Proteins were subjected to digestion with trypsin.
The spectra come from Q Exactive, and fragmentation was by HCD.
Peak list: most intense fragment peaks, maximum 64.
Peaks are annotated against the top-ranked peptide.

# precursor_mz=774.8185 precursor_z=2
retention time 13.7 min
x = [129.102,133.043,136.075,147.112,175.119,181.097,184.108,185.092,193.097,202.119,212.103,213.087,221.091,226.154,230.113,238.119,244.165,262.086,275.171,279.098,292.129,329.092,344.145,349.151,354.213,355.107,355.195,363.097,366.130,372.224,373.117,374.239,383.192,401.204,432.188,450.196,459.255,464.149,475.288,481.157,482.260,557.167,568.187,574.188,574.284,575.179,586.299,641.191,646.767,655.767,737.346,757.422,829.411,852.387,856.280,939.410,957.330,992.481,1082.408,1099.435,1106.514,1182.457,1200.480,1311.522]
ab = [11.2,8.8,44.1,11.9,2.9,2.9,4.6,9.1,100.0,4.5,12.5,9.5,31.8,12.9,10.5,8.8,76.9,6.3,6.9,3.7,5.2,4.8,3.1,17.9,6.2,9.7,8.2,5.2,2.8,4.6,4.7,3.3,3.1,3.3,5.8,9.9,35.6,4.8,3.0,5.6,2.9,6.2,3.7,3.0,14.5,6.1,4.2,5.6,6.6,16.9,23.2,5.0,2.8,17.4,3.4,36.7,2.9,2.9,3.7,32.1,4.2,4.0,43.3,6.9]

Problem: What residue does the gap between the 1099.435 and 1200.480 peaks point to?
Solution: The spacing of 101.045 matches threonine (T), whose residue mass is 101.048.

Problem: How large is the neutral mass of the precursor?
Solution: 1547.622 Da; that is (m/z − 1.00728) times 2.

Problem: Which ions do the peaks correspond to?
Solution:
* 147.112 = y1 +K
* 244.165 = y2 +P
* 372.224 = y3 +Q
* 459.255 = y4 +S
* 574.284 = y5 +D
* 737.346 = y6 +Y
* 939.410 = y8 +SD
* 1099.435 = y9 +C(cam)
* 1200.480 = y10 +T
* 221.091 = b2 +GY
* 349.151 = b3 +Q
* 450.196 = b4 +T
* 129.102 = y1-H2O
* 226.154 = y2-H2O
* 354.213 = y3-H2O
* 355.195 = y3-NH3
* 1082.408 = y9-NH3
* 1311.522 = y11-NH3
* 655.767 = y11-H2O^2
* 432.188 = b4-H2O
* 957.330 = b8-H2O
* 193.097 = a2
* 202.119 = QT-CO internal
* 212.103 = QT-H2O internal
* 230.113 = QT internal
* 262.086 = TC(cam) internal
* 279.098 = DY internal
* 292.129 = YQ internal
* 363.097 = C(cam)SD internal
* 366.130 = SDY internal
* 481.157 = SDYD internal
* 133.043 = Imm-C(cam)
* 136.075 = Imm-Y

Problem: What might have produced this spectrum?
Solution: GYQTC(cam)SDYDSQPK 99%

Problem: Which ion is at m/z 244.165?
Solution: m/z 244.165 is due to y2, that is, the last 2 residues (PK), charge 1+.

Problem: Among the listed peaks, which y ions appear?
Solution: y1, y2, y3, y4, y5, y6, y8, y9 and y10.

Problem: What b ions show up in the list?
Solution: b2, b3 and b4.